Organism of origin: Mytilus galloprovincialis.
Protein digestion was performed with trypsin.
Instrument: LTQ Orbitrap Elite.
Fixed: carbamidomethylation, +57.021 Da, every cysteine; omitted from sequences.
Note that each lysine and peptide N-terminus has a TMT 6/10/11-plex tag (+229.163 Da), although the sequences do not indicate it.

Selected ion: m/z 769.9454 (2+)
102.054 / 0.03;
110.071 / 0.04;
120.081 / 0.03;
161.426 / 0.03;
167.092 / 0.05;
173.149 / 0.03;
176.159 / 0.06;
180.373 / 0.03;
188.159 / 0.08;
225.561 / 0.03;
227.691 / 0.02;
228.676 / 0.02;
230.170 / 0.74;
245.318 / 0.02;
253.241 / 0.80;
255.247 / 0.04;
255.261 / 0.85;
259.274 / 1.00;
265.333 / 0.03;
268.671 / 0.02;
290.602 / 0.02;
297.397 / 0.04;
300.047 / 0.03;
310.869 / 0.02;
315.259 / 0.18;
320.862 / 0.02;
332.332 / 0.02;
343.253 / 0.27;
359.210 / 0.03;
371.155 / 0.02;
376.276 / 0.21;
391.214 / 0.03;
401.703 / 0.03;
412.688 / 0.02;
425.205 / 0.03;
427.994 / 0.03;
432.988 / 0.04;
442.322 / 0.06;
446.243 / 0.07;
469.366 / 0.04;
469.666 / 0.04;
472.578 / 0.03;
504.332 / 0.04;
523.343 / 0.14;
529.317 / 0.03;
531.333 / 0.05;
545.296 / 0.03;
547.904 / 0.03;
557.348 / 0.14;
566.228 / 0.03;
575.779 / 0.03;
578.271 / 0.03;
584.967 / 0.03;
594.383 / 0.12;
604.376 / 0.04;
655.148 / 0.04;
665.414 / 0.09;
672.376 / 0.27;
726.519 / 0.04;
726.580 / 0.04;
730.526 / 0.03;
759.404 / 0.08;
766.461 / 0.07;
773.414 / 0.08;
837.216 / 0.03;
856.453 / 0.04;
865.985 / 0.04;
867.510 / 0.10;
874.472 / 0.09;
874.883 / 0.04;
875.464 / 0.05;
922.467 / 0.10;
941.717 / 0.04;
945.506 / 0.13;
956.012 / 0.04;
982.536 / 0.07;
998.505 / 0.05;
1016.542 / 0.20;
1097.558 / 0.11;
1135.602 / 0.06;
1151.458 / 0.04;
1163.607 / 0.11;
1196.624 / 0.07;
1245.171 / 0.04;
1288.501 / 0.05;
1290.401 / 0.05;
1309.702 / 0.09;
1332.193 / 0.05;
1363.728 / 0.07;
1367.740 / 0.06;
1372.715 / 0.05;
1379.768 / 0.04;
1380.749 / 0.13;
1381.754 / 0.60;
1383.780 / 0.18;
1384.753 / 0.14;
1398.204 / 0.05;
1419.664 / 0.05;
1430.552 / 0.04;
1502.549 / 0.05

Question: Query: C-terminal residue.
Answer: Lysine [K].

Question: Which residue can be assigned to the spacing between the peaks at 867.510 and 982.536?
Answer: They sit 115.026 apart, and that matches aspartate (D) (residue mass 115.027).

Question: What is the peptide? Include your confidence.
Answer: LVDDTTAAFK, 99%

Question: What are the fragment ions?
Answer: y1+ at 376.276; y2+ at 523.343; y3+ at 594.383; y4+ at 665.414; y5+ at 766.461; y6+ at 867.510; y7+ at 982.536; y8+ at 1097.558; y9+ at 1196.624; b1+ at 343.253; b2+ at 442.322; b3+ at 557.348; b4+ at 672.376; b5+ at 773.414; b6+ at 874.472; b7+ at 945.506; b8+ at 1016.542; b9+ at 1163.607; b6-H2O+ at 856.453; a1+ at 315.259; immonium F at 120.081; tag ion at 230.170

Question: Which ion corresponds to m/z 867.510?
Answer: The peak at m/z 867.510 is y6+: the last 6 residues (TTAAFK), charge 1+.

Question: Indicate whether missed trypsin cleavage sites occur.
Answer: Zero.